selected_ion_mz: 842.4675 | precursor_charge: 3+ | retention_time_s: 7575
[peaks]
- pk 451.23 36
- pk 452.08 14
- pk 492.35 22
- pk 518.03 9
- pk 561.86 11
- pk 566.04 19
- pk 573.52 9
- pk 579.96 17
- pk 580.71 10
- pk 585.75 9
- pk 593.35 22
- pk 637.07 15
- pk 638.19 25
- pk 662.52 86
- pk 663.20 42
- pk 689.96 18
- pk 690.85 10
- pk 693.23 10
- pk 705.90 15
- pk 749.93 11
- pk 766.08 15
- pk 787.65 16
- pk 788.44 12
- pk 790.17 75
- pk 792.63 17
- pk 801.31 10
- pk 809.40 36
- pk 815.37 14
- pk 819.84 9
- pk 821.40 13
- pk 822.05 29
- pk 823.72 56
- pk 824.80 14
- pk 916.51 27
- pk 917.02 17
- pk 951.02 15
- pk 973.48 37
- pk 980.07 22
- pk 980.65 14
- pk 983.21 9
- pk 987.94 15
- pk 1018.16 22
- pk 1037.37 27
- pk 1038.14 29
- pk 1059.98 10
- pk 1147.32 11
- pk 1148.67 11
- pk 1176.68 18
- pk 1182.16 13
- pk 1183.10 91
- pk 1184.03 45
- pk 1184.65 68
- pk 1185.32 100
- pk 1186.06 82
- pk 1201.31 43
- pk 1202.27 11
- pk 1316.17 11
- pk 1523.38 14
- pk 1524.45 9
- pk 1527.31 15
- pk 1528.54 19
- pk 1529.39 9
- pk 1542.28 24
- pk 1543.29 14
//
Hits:
#1 (+304.21)-FVK(+304.21)PEDSYEELEK(+304.21) (very high)
Mods: a TMTpro tag on the N-terminus, a TMTpro tag on K3 and a TMTpro tag on K13; Error: -3.0 ppm; Order not shown by the fragments: P4-E5, S7-Y8
What each peak is: y1+ 451.23, b3++ 492.35, y2+ 579.96, b6++ 662.52, y3+ 693.23, b8++ 787.65, y4+ 822.05, b10++ 917.02, b11++ 973.48, b3+ 983.21, y11++ 987.94, y12++ 1037.37, b12++ 1038.14, y7+ 1201.31, y7+ isotope 1202.27, y8+ 1316.17, y10+ 1542.28, y10+ isotope 1543.29

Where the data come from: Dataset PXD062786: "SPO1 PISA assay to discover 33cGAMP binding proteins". Sample from Bacillus phage SPO1. Sample details: material: phage-infected cell lysate; extract: soluble protein after heat treatment (PISA); multiplexed conditions: buffer control, 3′3′-cGAMP 200 µM, 3′3′-cGG 200 µM; heat gradient 48–58 °C. Proteins were cut into peptides with trypsin. Instrument used: Orbitrap Eclipse. Fragmentation used: CID. Fragment m/z values are accurate only to about 0.5.